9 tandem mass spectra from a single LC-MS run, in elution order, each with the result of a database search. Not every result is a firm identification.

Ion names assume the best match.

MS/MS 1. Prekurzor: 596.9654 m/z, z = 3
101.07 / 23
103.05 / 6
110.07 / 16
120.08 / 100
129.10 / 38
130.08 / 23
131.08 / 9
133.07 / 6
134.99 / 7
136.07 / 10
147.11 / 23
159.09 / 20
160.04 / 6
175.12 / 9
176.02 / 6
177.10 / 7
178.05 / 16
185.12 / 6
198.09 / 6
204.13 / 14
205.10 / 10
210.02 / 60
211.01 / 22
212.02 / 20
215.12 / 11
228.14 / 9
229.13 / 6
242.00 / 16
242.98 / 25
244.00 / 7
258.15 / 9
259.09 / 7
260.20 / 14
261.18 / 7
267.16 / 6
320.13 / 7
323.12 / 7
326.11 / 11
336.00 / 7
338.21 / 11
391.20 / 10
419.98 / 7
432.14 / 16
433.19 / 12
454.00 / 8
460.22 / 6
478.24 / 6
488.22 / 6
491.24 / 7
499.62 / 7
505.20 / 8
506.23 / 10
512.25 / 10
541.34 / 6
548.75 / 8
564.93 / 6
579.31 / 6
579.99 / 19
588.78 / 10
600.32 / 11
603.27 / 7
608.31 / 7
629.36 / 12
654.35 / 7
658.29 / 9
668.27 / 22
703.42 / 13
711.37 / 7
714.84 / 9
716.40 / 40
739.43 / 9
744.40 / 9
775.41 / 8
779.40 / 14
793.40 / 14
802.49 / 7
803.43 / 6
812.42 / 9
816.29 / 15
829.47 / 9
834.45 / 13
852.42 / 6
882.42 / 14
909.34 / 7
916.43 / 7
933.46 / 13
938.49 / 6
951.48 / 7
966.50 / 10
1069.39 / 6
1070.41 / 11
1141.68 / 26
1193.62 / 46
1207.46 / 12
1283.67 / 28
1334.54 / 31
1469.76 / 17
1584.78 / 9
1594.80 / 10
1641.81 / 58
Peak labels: F immonium 120.08; y17 1641.81; y8 716.40; y1-H2O 129.10; y13 1283.67; y1 147.11; y15 1469.76; H immonium 110.07; y2 204.13; y7 629.36; b2 205.10; b5 506.23; y17-H2O++ 812.42; y16 1584.78; y9 829.47; b3 320.13; a2 177.10; b5-H2O 488.22
Peptide candidates: {"FGDSVTTDHISPAGSIGK": 0.99}
Molecular formula: C77H121N21O28 | Error: +3.0 ppm | Residues the ladder does not order: S4-V5, T6-H9, P12-I16

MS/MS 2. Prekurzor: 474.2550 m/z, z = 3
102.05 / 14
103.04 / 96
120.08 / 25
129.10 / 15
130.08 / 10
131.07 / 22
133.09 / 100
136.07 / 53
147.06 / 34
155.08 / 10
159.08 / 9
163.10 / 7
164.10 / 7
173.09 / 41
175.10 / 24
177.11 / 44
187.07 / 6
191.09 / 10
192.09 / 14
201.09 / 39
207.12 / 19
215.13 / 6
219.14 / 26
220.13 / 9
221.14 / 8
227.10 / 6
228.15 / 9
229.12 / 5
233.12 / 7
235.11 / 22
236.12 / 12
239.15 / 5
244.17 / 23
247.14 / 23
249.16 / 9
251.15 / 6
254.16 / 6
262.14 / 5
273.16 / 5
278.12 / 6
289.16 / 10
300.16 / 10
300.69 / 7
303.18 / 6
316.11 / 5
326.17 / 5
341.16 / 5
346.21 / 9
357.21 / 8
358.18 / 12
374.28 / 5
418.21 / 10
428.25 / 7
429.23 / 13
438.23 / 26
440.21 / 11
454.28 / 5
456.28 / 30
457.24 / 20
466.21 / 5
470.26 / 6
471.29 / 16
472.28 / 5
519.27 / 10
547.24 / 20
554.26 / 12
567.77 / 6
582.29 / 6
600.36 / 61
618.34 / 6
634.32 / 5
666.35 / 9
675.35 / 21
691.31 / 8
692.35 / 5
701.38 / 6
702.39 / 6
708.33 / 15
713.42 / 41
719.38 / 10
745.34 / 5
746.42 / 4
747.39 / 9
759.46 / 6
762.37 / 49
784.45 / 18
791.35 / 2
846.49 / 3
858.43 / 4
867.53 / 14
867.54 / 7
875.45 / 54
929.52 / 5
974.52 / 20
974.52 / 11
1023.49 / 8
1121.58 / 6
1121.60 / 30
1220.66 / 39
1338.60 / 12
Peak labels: y8 875.45; y7 762.37; a2 173.09; b2 201.09; y11 1220.66; y10 1121.60; y8++ 438.23; F immonium 120.08; y6 675.35; y5 547.24; E immonium 102.05; y8-H2O++ 429.23; y9 974.52; y4 418.21; b3 300.16; y3 289.16; internal VFV 346.21; y12-H2O++ 666.35; y7-NH3 745.34; internal EEG 316.11; y8-NH3 858.43
Peptide candidates: {"AEVFVLSKEEGGR": 0.99}
Molecular formula: C62H101N17O21 | Error: +5.2 ppm | Residues the ladder does not order: A1-E2, G11-R13

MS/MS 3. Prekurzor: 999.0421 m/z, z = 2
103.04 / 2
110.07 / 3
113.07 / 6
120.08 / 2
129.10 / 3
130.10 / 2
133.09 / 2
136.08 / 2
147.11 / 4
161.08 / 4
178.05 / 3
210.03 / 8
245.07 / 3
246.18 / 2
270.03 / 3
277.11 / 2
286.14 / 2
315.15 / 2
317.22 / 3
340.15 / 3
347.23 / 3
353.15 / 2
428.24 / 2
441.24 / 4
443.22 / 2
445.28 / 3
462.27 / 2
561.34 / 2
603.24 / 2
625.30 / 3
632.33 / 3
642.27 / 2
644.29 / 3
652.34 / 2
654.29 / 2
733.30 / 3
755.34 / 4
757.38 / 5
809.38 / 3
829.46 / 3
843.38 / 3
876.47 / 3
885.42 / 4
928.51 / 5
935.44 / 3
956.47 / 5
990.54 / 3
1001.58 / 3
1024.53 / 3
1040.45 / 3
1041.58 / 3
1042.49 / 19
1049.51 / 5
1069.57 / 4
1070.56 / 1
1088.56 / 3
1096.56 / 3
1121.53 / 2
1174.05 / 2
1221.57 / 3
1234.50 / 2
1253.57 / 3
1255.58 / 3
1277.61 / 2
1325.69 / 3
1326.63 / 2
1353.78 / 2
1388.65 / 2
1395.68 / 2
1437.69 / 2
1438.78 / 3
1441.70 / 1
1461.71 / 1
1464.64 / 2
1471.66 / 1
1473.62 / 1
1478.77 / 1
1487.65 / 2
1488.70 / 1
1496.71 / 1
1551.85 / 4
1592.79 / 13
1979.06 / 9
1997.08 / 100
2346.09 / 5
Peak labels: prec 1997.08; b9 956.47; y10 928.51; b7 757.38; y1 147.11; b10 1069.57; y3 317.22; b15 1438.78; y1-H2O 129.10; b6 644.29; b14 1325.69; b18++ 876.47; y4 445.28; prec-NH3++ 990.54; y2 246.18; y4-NH3 428.24; y14 1353.78
Peptide candidates: {"ERGTAEIQAIGAGALNQAVK": 0.90}
Molecular formula: C84H145N27O29 | Error: -0.3 ppm | Residues the ladder does not order: E1-E6, Q8-A9, G11-A14

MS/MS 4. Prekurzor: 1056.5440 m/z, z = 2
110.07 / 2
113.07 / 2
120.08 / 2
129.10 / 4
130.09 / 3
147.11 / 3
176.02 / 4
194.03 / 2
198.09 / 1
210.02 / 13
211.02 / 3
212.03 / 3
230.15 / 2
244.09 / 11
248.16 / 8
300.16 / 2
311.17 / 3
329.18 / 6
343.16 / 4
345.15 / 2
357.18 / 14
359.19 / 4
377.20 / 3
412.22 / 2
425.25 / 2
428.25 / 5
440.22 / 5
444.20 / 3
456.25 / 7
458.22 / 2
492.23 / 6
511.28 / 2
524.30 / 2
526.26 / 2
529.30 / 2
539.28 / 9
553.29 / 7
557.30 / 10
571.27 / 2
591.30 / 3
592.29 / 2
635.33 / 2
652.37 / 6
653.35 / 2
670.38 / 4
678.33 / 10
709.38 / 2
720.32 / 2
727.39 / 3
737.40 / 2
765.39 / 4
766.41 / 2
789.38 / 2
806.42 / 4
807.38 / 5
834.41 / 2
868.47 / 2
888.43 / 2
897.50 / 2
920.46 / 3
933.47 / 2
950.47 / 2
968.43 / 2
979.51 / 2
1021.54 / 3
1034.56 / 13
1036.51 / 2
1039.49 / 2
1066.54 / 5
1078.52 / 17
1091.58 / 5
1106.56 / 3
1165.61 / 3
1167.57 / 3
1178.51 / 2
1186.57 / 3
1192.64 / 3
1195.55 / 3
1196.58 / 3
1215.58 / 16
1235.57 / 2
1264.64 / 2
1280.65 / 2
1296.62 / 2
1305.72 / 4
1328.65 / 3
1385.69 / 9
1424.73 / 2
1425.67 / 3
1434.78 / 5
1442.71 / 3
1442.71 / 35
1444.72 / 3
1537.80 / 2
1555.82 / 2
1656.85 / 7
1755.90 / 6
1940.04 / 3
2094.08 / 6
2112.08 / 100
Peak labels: prec 2112.08; y14 1442.71; y10 1078.52; y11 1215.58; b4 357.18; b11 1034.56; b3 244.09; y6 678.33; b6 557.30; b6-H2O 539.28; y13 1385.69; y2 248.16; y16 1656.85; b5 456.25; b7-H2O 652.37; a4 329.18; y4 492.23; y17 1755.90; a5 428.25; y7 807.38; b15 1434.78; b12 1091.58; b7 670.38; b14 1305.72; y3-H2O 359.19; y1-NH3 130.09; y19 1940.04; b13 1192.64; y1 147.11; b8 727.39; y3 377.20; y8 920.46; y14-NH3 1425.67; y5 591.30; y12 1328.65; H immonium 110.07; b14++ 653.35; b8-H2O 709.38; b9-H2O 766.41; b10 897.50; y15 1555.82; internal DAI 300.16; a6 529.30; y2-H2O 230.15; y15-H2O 1537.80
Peptide candidates: {"GDAIVTIGGLHGTIESVDETK": 0.99}
Molecular formula: C90H150N24O34 | Error: -0.6 ppm | Residues the ladder does not order: G1-D2

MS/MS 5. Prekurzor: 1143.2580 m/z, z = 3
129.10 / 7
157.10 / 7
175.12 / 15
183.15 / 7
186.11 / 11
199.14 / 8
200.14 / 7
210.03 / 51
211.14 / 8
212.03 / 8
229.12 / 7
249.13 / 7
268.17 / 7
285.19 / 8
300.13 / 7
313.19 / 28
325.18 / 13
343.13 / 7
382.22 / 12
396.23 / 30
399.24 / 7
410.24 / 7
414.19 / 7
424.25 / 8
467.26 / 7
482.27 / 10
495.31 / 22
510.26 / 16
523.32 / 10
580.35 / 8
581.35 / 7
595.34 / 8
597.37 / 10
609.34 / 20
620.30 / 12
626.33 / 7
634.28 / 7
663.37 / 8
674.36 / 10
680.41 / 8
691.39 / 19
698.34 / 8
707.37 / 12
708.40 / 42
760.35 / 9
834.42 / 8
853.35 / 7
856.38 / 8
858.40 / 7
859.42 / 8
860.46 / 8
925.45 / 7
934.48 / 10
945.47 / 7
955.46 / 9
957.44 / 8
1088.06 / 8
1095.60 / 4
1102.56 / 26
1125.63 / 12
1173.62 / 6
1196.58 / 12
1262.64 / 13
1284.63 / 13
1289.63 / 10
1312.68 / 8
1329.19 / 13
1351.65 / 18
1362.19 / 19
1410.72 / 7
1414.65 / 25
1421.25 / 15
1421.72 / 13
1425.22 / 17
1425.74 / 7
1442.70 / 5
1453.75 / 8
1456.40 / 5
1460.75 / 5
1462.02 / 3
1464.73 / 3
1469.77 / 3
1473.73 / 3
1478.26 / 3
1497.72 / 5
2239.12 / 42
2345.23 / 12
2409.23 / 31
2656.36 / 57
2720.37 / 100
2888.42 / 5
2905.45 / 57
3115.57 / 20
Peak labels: y26 2720.37; y26-CH4SO 2656.36; y28 2905.45; y21 2239.12; b7 708.40; y23 2409.23; internal PLGQ 396.23; b3 313.19; y30 3115.57; b7-NH3 691.39; y1 175.12; y24++ 1262.64; y12 1284.63; y23-NH3++ 1196.58; y23-CH4SO 2345.23; b5 523.32; a7 680.41; b2 199.14; a3 285.19; b6 580.35; y6-CH4SO 626.33; b4 410.24; y8 858.40; y28-NH3 2888.42
Peptide candidates: {"VVNPLGQPVDGLGPINTTNTRPIESPAPGVM(ox)DR": 0.75, "VVNPLGQPVDGLGPINTTNTRPIESPAP(ox)GVMDR": 0.10}

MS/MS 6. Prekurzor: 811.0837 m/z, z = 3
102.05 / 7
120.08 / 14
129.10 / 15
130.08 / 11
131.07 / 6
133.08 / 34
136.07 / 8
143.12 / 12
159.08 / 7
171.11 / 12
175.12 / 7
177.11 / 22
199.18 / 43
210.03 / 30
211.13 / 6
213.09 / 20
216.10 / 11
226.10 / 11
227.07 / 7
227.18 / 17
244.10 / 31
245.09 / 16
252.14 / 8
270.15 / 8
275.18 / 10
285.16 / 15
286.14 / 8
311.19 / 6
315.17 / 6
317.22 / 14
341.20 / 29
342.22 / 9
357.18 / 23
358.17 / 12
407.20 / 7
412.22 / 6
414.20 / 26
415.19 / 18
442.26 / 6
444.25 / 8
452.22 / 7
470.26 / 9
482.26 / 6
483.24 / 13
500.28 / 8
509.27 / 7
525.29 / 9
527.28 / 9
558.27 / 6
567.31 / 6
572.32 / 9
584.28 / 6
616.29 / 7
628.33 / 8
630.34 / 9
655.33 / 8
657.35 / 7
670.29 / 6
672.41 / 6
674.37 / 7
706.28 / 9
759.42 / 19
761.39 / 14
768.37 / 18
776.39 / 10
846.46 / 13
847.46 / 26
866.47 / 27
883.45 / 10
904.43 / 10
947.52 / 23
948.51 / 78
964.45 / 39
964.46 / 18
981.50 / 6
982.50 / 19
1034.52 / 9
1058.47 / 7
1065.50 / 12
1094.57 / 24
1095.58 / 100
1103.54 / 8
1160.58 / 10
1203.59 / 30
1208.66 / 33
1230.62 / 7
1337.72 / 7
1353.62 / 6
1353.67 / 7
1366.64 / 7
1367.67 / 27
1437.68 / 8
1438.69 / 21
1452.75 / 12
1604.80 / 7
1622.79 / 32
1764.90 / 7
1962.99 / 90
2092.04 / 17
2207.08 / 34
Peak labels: a2 199.18; y10 1203.59; b2 227.18; y1-H2O 129.10; y2 275.18; y7 904.43; b4 470.26; y12 1437.68; Y immonium 136.07; y14-NH3 1604.80; E immonium 102.05; y11 1366.64; a4 442.26; b5 567.31; y18++ 981.50
Peptide candidates: {"IINEPTAAALAYGLEKQDEEQK": 0.90}
Molecular formula: C106H171N27O38 | Error: +0.6 ppm | Residues the ladder does not order: N3-E4, T6-L10, G13-E15, K16-E20, Q21-K22

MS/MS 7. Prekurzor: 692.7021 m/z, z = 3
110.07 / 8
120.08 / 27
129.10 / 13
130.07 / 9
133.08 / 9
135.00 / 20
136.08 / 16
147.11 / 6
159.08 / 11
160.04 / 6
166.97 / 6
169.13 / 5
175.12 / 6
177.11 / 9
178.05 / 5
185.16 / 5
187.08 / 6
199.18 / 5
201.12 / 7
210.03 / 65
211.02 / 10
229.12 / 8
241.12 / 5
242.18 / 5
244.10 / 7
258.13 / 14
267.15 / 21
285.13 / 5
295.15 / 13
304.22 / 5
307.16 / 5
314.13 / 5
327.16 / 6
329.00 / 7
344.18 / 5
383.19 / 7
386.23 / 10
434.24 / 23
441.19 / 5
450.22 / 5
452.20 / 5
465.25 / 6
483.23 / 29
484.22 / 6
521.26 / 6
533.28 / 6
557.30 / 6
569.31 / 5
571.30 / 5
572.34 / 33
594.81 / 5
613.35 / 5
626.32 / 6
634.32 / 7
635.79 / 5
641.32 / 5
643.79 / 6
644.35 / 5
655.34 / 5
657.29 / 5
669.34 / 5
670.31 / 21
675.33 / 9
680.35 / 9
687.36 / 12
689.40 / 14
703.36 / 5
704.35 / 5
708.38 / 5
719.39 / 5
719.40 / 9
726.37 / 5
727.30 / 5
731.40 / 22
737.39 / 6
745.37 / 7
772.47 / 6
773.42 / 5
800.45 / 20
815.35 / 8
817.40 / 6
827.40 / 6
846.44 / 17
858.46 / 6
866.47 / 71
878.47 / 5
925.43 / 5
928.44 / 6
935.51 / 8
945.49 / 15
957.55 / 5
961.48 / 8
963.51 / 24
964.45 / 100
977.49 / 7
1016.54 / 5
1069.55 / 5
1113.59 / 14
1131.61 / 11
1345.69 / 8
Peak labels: b8 963.51; y7 731.40; b7 800.45; y8 846.44; Y immonium 136.08; y9 945.49; y11 1113.59; b6 687.36; b10 1131.61; b12 1345.69; a8 935.51; y1 175.12; y11++ 557.30; y5 521.26; y10 1016.54; b5-NH3++ 307.16; b6-H2O 669.34
Peptide candidates: {"RLTQMGIYPAVDPLASTSR": 0.99}
Molecular formula: C90H150N26O28S | Error: +0.5 ppm | Residues the ladder does not order: R1-G6, P13-L14, A15-S18

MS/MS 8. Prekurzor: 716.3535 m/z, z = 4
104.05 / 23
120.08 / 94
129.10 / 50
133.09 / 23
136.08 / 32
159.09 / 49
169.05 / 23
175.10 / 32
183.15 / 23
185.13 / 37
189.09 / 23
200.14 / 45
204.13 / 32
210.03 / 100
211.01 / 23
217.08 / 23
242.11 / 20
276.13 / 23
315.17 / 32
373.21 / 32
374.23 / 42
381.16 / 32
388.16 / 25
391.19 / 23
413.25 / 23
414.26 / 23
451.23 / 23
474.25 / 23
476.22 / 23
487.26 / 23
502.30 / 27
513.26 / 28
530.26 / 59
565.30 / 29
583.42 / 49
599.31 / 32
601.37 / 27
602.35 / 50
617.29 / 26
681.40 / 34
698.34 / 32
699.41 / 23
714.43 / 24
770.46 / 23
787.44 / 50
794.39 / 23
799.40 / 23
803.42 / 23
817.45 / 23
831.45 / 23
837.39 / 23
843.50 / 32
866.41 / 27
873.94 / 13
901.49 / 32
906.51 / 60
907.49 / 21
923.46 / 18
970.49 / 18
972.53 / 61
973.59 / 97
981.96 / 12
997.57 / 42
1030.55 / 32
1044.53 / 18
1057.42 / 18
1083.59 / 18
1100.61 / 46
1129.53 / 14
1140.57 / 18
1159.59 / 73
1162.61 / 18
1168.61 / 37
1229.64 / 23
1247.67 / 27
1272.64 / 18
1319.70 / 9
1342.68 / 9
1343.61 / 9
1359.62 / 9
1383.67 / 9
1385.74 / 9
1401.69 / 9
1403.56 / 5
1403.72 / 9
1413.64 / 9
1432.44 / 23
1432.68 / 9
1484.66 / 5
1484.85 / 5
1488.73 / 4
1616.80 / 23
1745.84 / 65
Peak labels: y10 1159.59; y16 1745.84; y5 602.35; y1-H2O 129.10; b7-H2O 681.40; y3 373.21; b9 901.49; y9 1030.55; M immonium 104.05; b5 487.26; b7 699.41; y15 1616.80; b3-H2O 242.11; b10-H2O 970.49; y11 1272.64; b14-NH3 1343.61; y12 1401.69
Peptide candidates: {"ATSQVVLMASEEGGTEIEEVAEKTPEK": 0.90}
Molecular formula: C120H200N30O48S | Error: -0.1 ppm | Residues the ladder does not order: A1-V5, V6-L7, M8-A9, S10-E11, G13-T15, E19-E22, K23-T24, P25-K27

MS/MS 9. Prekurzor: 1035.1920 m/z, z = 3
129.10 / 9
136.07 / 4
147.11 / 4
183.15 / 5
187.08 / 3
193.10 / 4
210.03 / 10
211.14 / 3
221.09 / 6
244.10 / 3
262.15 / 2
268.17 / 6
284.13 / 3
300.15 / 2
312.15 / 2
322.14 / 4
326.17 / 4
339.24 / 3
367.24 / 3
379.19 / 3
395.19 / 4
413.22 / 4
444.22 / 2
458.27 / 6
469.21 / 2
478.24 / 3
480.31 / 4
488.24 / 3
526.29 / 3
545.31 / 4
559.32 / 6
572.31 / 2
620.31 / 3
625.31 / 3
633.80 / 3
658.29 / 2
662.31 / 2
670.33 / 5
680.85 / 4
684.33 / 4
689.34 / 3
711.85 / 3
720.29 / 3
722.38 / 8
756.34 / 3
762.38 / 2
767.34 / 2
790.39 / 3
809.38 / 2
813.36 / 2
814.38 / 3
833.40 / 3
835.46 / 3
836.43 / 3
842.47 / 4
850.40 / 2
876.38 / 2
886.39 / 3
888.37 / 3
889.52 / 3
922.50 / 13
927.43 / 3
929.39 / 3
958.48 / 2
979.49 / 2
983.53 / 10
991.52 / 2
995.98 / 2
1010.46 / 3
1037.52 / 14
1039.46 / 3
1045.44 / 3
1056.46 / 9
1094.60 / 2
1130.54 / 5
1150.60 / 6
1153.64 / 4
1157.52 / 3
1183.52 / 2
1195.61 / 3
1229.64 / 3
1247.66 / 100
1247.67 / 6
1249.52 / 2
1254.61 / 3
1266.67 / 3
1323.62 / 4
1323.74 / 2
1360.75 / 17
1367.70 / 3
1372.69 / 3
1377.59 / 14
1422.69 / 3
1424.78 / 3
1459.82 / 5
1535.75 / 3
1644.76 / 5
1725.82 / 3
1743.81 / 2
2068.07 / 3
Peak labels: y11 1247.66; y12 1360.75; b13 1377.59; y9 1037.52; y8 922.50; y6 722.38; y4 458.27; y5 559.32; y10 1150.60; b2 221.09; internal PIG 268.17; b16 1644.76; y13 1459.82; b3 322.14; a2 193.10; Y immonium 136.07; internal PIGV 367.24; y7 835.46; internal PI 211.14; b16-NH3++ 814.38; internal PIDSI 526.29; internal PAD 284.13; b17-H2O 1725.82; y11-H2O 1229.64; y2 262.15; b7-H2O 658.29; b12 1249.52; b17 1743.81
Peptide candidates: {"GYTPADANKSEDQPIGVIPIDSIYTPVSR": 0.99}
Molecular formula: C137H215N35O47 | Error: +1.0 ppm | Residues the ladder does not order: G1-Y2, P4-D12, P14-G16, P26-V27, S28-R29

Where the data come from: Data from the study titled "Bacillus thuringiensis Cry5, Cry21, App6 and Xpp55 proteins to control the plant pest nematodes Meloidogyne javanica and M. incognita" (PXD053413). Sampled organism(s): Bacillus thuringiensis. The study tested the toxicity of Bacillus thuringiensis crystal proteins (Cry5, Cry21, App6, Xpp55) against the root-knot nematodes Meloidogyne javanica and M. incognita, in vitro and in planta with wild Bt strains. A single proteomic run was acquired, probably to identify the crystal proteins of a Bt strain. Protein (10 µg) reduced with DTT, alkylated with iodoacetamide, trypsin digested; nanoLC on C18 (7–40% acetonitrile, 20 min) with data-dependent acquisition on a TripleTOF 6600plus. The proteins were cleaved with trypsin. MS/MS acquired on TripleTOF 6600.